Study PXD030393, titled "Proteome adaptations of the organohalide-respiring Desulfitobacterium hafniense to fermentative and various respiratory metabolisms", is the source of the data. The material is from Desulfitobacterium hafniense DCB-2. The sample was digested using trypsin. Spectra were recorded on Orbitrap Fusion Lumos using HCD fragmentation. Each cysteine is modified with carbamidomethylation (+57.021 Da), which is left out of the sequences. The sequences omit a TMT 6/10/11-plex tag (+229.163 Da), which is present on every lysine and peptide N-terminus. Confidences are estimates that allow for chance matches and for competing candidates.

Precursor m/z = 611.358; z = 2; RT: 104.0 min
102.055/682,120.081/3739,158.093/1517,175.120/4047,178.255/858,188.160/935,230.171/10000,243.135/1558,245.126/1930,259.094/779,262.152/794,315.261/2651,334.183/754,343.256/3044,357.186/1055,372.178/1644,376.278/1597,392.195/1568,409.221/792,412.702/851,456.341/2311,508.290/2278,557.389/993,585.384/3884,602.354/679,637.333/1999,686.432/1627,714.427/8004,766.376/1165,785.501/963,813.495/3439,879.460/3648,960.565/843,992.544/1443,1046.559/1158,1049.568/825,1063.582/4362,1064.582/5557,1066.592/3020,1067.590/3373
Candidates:
#1 ILEEVFSR	99%
PTMs: only the fixed ones
Monoisotopic mass: 1220.6968 Da
Explained intensity: 72%
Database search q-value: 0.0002
Protein: Cystathionine gamma-synthase (Dhaf_1383, B8G2C1)
Residues: 103-110
Taxon: Desulfitobacterium hafniense
Precursor neutral mass: 1220.701 Da
Labelled peaks: 102.055 immonium E, 120.081 immonium F, 158.093 y1-NH3, 175.120 y1, 230.171 cleaved tag, 243.135 internal-LE, 245.126 y2-NH3, 259.094 internal-EE, 262.152 y2, 315.261 a1, 343.256 b1, 372.178 internal-LEE, 392.195 y3-NH3, 409.221 y3, 456.341 b2, 508.290 y4, 557.389 a3, 585.384 b3, 602.354 precursor-H2O++, 637.333 y5, 686.432 a4, 714.427 b4, 766.376 y6, 785.501 a5, 813.495 b5, 879.460 y7, 960.565 b6